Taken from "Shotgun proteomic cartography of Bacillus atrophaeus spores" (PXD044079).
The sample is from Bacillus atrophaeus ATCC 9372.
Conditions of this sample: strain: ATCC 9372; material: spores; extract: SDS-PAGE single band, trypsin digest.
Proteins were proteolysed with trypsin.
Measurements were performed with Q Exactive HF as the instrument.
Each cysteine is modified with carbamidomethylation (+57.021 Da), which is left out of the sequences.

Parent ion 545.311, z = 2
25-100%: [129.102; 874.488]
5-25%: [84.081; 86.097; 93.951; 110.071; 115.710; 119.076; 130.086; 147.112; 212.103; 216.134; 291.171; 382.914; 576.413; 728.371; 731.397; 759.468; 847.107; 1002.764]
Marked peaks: 147.112 y1 | 759.468 y6 | 874.488 y7 | 216.134 b2 | 129.102 y1-H2O | 130.086 y1-NH3 | 84.081 Imm-K-NH3 | 86.097 Imm-L/I
Call: SKDELEKIK
P(correct): 90%
Alternative assignments: none
Modifications: none
Molecular formula: C47H84N12O17
Theoretical neutral mass: 1088.6077 Da
Share of listed intensity explained: 66%
Backbone bonds with an ion: 3 of 8
Protein: Phosphoenolpyruvate-protein phosphotransferase (BATR1942_04720, A0ABM5LVL8)
Protein's organism: Bacillus atrophaeus